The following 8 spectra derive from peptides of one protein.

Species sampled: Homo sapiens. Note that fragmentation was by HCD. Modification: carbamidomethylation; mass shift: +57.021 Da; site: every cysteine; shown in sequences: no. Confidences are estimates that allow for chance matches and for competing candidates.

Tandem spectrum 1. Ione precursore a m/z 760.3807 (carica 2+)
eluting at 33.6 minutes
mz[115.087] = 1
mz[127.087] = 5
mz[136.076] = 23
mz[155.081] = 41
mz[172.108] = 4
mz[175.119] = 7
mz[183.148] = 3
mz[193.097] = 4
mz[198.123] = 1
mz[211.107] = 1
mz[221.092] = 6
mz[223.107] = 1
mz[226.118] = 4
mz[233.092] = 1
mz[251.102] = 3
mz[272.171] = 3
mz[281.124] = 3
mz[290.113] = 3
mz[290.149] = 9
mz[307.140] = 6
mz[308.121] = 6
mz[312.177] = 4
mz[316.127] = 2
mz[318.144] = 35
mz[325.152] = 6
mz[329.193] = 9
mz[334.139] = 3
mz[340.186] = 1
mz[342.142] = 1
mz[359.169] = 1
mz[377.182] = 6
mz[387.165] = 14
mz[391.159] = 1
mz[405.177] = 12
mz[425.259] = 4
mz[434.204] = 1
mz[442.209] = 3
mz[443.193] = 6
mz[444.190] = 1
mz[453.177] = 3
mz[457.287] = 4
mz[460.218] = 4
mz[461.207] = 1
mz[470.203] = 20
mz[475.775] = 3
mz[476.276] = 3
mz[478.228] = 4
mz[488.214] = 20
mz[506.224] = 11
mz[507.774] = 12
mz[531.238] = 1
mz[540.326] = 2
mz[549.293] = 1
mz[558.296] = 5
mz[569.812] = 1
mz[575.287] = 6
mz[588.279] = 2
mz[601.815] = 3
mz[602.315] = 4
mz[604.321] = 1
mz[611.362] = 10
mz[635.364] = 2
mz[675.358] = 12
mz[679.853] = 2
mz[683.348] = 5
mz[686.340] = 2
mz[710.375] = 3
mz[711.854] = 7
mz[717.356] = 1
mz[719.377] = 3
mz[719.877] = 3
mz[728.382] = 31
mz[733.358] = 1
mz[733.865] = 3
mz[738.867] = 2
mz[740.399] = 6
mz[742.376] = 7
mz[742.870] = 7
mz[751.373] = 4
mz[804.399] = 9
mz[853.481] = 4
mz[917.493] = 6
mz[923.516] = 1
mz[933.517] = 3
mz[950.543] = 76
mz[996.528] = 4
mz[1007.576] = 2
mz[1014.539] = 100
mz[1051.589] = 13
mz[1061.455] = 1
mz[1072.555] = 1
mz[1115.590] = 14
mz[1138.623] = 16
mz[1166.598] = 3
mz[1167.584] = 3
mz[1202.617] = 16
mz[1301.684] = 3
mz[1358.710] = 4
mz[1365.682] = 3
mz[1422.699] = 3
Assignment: PGYSTPLEAM[Oxidation]KGPR
Match confidence: firm
Next best: none close
Annotated peaks: a2 at 127.087, immonium Y at 136.076, b2 at 155.081, y1 at 175.119, internal-GY-CO at 193.097, internal-GY at 221.092, internal-YS-CO at 223.107, internal-YS-H2O at 233.092, internal-YS at 251.102, y2 at 272.171, a3 at 290.149, b3 at 318.144, y3 at 329.193, internal-PLE at 340.186, a4 at 377.182, b4-H2O at 387.165, b4 at 405.177, y4 at 457.287, internal-LEAM[Oxidation] at 461.207, y9-CH4SO^2+ at 475.775, y9-CH4SO^2+ isotope at 476.276, a5 at 478.228, b5-H2O at 488.214, b5 at 506.224, y9^2+ at 507.774, y5-CH4SO at 540.326, y10-H2O^2+ at 549.293, y10^2+ at 558.296, y11-CH4SO^2+ at 569.812, y11^2+ at 601.815, y11^2+ isotope at 602.315, y5 at 604.321, y6-CH4SO at 611.362, y6 at 675.358, y13-CH4SO^2+ at 679.853, y12^2+ at 683.348, y13^2+ at 711.854, parent-CH4SO^2+ at 728.382, y7-CH4SO at 740.399, parent-H2O^2+ at 751.373, y7 at 804.399, y8 at 917.493, y9-CH4SO at 950.543, y9-H2O at 996.528, y9 at 1014.539, y10-CH4SO at 1051.589, y10 at 1115.590, y11-CH4SO at 1138.623, y11 at 1202.617, y12-CH4SO at 1301.684, y13-CH4SO at 1358.710, y12 at 1365.682, y13 at 1422.699

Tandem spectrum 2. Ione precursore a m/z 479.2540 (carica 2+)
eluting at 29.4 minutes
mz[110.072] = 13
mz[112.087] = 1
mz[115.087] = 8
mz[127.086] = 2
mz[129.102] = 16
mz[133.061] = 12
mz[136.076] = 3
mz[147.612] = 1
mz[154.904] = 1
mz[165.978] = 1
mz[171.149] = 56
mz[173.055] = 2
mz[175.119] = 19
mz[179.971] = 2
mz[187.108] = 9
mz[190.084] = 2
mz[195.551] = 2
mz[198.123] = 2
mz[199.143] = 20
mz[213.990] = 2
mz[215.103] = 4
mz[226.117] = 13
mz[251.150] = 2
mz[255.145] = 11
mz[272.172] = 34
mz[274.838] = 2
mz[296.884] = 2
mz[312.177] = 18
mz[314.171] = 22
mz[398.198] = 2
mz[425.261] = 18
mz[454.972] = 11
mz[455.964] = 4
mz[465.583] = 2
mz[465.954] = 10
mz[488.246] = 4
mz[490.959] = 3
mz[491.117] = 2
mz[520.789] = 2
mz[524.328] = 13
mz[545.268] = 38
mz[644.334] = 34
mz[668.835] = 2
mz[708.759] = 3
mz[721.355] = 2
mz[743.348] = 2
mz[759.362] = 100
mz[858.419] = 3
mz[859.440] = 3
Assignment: VVDVGSEPR
Match confidence: firm
Next best: none close
Annotated peaks: immonium R-NH3 at 112.087, a2 at 171.149, y1 at 175.119, internal-VD-CO at 187.108, b2 at 199.143, internal-VD at 215.103, y2-NH3 at 255.145, y2 at 272.172, b3 at 314.171, y4 at 488.246, y5 at 545.268, y6 at 644.334, y7 at 759.362

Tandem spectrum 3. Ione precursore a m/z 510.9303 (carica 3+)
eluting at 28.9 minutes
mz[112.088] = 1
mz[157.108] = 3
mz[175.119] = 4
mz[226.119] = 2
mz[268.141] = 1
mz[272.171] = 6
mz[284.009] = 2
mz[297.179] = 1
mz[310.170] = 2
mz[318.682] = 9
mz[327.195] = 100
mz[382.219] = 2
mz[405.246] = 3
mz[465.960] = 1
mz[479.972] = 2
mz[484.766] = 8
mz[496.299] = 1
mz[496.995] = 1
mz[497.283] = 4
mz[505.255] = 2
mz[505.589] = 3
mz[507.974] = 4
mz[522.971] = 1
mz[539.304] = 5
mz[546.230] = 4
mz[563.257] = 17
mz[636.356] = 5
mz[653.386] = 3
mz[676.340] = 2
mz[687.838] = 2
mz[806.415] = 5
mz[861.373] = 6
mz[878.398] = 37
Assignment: RQYDISDPQRPR
Match confidence: firm
Next best: none close
Annotated peaks: immonium R-NH3 at 112.088, y1-H2O at 157.108, y1 at 175.119, internal-PQ at 226.119, b2-NH3 at 268.141, y2 at 272.171, y5-NH3^2+ at 318.682, y5^2+ at 327.195, internal-PQR at 382.219, y8^2+ at 484.766, parent-NH3^3+ at 505.255, parent-NH3^3+ isotope at 505.589, y4-NH3 at 539.304, b4-NH3 at 546.230, b4 at 563.257, y5-NH3 at 636.356, y5 at 653.386, b5 at 676.340, y11^2+ at 687.838, b7-NH3 at 861.373, b7 at 878.398

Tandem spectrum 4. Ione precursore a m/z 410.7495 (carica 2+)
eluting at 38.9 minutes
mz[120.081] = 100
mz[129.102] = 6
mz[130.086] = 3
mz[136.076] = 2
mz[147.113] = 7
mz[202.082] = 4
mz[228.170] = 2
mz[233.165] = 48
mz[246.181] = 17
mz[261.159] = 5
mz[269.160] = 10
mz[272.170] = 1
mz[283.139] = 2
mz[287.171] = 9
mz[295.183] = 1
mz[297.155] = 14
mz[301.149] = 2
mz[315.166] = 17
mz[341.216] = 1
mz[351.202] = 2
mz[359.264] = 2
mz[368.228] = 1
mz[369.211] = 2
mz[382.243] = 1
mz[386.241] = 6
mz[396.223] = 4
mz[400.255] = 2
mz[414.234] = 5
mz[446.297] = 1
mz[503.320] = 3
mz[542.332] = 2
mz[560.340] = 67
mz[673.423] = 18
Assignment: FLGGSIVK
Match confidence: firm
Next best: none close
Annotated peaks: immonium F at 120.081, y1-H2O at 129.102, y1-NH3 at 130.086, y1 at 147.113, internal-GGS at 202.082, y2-H2O at 228.170, a2 at 233.165, y2 at 246.181, b2 at 261.159, internal-LGGS at 315.166, y3 at 359.264, y4 at 446.297, y5 at 503.320, y6-H2O at 542.332, y6 at 560.340, y7 at 673.423

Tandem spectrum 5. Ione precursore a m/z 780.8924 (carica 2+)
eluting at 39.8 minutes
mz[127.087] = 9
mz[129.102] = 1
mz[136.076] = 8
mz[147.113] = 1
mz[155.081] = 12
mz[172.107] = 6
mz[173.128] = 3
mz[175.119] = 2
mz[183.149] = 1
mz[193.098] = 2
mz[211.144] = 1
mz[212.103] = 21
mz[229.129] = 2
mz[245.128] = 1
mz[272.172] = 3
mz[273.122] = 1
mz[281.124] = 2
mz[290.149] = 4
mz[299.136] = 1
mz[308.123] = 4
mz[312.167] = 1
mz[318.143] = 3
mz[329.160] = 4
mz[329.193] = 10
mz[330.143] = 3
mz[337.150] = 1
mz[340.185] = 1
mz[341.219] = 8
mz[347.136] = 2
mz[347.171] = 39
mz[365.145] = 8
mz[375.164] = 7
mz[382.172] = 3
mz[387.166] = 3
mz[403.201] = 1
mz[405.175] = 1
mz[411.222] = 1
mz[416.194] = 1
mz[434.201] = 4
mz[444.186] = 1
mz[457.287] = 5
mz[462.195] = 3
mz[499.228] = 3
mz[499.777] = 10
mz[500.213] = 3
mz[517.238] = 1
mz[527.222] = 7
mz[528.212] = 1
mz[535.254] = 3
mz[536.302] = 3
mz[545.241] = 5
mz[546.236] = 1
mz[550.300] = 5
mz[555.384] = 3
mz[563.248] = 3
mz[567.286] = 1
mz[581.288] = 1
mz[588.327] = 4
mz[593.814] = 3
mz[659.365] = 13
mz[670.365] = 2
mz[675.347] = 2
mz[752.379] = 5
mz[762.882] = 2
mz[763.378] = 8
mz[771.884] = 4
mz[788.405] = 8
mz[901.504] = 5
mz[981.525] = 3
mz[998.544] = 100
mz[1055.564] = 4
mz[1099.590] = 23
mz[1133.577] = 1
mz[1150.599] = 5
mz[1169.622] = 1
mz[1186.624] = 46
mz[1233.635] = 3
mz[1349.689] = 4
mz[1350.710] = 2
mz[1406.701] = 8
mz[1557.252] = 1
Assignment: GPGYSTPLEAMKGPR
Match confidence: firm
Next best: none close
Annotated peaks: a2 at 127.087, immonium Y at 136.076, b2 at 155.081, y1 at 175.119, internal-PL-CO at 183.149, internal-PL at 211.144, b3 at 212.103, y2 at 272.172, internal-GYS at 308.123, y3-NH3 at 312.167, internal-PGY at 318.143, y3 at 329.193, internal-PLE at 340.185, a4 at 347.171, b4 at 375.164, internal-PGYS at 405.175, internal-PLEA at 411.222, a5 at 434.201, b5-H2O at 444.186, y4 at 457.287, b5 at 462.195, y9^2+ at 499.777, a6 at 535.254, b6-H2O at 545.241, y10^2+ at 550.300, b6 at 563.248, y5 at 588.327, y11^2+ at 593.814, y6 at 659.365, y12^2+ at 675.347, y14^2+ at 752.379, parent-H2O^2+ at 771.884, y7 at 788.405, y9-NH3 at 981.525, y9 at 998.544, y10 at 1099.590, y11 at 1186.624, y12 at 1349.689, y13 at 1406.701

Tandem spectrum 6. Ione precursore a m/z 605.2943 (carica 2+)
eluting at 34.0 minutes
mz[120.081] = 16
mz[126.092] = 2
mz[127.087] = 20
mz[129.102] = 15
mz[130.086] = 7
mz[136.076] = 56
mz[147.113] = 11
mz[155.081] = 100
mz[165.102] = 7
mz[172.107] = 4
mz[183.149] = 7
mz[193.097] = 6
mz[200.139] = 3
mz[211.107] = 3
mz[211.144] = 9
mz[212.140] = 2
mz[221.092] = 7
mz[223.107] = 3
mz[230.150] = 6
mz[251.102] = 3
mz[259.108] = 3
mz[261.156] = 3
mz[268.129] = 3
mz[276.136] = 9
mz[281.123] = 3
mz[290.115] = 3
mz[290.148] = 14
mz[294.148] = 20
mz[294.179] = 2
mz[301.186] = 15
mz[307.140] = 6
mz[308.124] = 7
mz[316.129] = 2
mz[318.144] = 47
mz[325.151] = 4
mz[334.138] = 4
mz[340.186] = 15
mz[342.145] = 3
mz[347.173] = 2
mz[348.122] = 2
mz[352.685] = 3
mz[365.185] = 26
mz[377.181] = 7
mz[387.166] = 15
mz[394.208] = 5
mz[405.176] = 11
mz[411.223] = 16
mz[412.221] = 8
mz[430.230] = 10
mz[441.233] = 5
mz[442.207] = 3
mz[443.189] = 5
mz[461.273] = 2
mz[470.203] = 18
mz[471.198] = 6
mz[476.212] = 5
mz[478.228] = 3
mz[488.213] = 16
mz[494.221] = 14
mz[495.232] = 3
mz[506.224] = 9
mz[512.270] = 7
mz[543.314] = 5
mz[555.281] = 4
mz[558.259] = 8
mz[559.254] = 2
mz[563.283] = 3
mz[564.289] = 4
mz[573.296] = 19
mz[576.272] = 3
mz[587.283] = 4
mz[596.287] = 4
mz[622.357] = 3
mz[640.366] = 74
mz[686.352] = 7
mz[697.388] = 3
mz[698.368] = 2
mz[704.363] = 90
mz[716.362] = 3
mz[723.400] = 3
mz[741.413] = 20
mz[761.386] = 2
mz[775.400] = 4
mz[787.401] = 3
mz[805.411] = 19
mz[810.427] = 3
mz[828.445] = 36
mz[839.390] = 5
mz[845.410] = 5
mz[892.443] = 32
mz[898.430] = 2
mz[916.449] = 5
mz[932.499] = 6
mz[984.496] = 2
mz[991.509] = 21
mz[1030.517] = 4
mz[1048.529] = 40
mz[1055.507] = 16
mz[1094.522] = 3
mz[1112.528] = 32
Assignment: PGYSTPLEAM[Oxidation]K
Match confidence: firm
Next best: none close
Annotated peaks: a2 at 127.087, y1-H2O at 129.102, y1-NH3 at 130.086, immonium Y at 136.076, y1 at 147.113, b2 at 155.081, internal-PL-CO at 183.149, internal-GY-CO at 193.097, internal-PL at 211.144, internal-GY at 221.092, internal-YS-CO at 223.107, y2-CH4SO at 230.150, internal-YS at 251.102, y2-H2O at 276.136, internal-GYS-H2O at 290.115, a3 at 290.148, y2 at 294.148, y3-CH4SO at 301.186, internal-GYS at 308.124, b3 at 318.144, internal-PLE at 340.186, y3-H2O at 347.173, internal-EAM[Oxidation] at 348.122, y6^2+ at 352.685, y3 at 365.185, a4 at 377.181, b4-H2O at 387.166, y7-H2O^2+ at 394.208, b4 at 405.176, internal-PLEA at 411.223, y4-CH4SO at 430.230, internal-TPLE at 441.233, y4-H2O at 476.212, a5 at 478.228, b5-H2O at 488.213, b5 at 506.224, y5-CH4SO at 543.314, internal-PLEAM[Oxidation] at 558.259, parent-CH4SO^2+ at 573.296, parent-H2O^2+ at 596.287, y6-CH4SO at 640.366, y6-H2O at 686.352, y6 at 704.363, b7 at 716.362, y7-CH4SO at 741.413, y7-H2O at 787.401, y7 at 805.411, y8-CH4SO at 828.445, b8 at 845.410, y8 at 892.443, b9-H2O at 898.430, y9-CH4SO at 991.509, y10-CH4SO at 1048.529, y9 at 1055.507, y10-H2O at 1094.522, y10 at 1112.528

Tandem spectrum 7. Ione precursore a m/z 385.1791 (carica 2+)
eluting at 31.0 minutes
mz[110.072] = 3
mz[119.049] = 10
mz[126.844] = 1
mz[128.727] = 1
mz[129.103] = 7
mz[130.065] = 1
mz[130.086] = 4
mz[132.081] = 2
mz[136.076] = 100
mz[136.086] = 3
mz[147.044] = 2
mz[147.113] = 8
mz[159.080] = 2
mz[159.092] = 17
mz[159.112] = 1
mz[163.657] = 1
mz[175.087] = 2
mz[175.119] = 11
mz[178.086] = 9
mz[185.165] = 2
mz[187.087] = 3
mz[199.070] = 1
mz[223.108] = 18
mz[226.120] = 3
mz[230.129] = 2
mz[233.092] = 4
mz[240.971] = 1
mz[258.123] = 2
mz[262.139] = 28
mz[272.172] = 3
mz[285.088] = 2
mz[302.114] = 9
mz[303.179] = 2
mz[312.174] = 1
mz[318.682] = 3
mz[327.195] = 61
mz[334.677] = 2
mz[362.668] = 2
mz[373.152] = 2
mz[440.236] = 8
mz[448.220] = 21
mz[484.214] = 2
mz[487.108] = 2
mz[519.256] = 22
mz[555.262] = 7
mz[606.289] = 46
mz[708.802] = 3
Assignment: YSAWDK
Match confidence: firm
Next best: none close
Annotated peaks: y1-H2O at 129.103, y1-NH3 at 130.086, immonium Y at 136.076, y1 at 147.113, immonium W at 159.092, a2 at 223.108, internal-AW-CO at 230.129, b2-H2O at 233.092, internal-AW at 258.123, y2 at 262.139, internal-WD at 302.114, internal-AWD at 373.152, y3 at 448.220, y4 at 519.256, y5 at 606.289

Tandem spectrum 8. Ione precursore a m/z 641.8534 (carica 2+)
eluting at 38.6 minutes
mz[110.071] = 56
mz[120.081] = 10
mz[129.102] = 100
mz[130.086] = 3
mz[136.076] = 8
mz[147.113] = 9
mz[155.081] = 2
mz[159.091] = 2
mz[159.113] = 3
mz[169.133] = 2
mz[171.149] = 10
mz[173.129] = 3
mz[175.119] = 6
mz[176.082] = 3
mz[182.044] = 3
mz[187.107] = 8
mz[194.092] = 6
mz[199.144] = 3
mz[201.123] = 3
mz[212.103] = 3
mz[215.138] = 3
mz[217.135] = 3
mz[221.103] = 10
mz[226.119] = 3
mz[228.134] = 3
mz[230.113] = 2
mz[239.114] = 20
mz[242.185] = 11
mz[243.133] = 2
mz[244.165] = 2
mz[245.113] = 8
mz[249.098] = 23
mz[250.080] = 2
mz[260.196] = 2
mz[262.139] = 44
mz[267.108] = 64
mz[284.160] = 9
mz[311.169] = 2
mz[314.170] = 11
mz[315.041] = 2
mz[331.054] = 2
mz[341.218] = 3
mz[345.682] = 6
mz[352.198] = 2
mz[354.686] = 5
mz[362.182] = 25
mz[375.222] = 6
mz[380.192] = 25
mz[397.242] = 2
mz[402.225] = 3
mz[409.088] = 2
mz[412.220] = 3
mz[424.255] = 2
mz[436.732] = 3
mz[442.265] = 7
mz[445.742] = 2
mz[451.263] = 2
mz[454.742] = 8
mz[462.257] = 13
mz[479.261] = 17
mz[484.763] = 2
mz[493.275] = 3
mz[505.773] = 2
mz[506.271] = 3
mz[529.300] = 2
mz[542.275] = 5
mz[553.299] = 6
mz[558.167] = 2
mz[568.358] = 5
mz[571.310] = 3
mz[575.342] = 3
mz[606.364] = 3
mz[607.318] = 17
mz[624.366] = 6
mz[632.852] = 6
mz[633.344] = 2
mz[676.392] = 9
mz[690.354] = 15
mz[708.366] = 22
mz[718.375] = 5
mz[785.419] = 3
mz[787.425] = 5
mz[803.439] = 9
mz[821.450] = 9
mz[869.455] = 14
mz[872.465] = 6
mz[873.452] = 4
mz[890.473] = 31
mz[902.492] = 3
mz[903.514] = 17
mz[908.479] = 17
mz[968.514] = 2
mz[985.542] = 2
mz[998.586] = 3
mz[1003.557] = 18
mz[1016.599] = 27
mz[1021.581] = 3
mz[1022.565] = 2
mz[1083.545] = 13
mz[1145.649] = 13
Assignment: HEIVQTLSLKD
Match confidence: firm
Next best: none close
Annotated peaks: immonium H at 110.071, internal-LS-CO at 173.129, internal-LS at 201.123, internal-QT-H2O at 212.103, internal-TL at 215.138, internal-VQ at 228.134, internal-QT at 230.113, a2 at 239.114, internal-LK at 242.185, internal-EI at 243.133, y2-NH3 at 245.113, b2-H2O at 249.098, y2 at 262.139, b2 at 267.108, internal-IVQ at 341.218, b6-H2O^2+ at 345.682, a3 at 352.198, b6^2+ at 354.686, b3-H2O at 362.182, y3 at 375.222, b3 at 380.192, b7-H2O^2+ at 402.225, internal-IVQT at 442.265, b8-H2O^2+ at 445.742, a4 at 451.263, b8^2+ at 454.742, y4 at 462.257, b4 at 479.261, y5 at 575.342, b5 at 607.318, parent-H2O^2+ at 632.852, parent-NH3^2+ at 633.344, y6 at 676.392, b6-H2O at 690.354, b6 at 708.366, y7-NH3 at 787.425, b7-H2O at 803.439, b7 at 821.450, b8-H2O at 890.473, y8 at 903.514, b8 at 908.479, y9-H2O at 998.586, b9-H2O at 1003.557, y9 at 1016.599, y10 at 1145.649

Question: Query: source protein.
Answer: Methanethiol oxidase (SELENBP1, Q13228).

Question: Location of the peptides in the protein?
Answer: GPGYSTPLEAMKGPR (9-23), PGYSTPLEAMK (10-20), PGYSTPLEAMKGPR (10-23), VVDVGSEPR (106-114), HEIVQTLSLKD (236-246), RQYDISDPQRPR (333-344), FLGGSIVK (350-357), YSAWDK (406-411).

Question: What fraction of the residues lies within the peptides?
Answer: 61 of 472 amino acid residues (13%).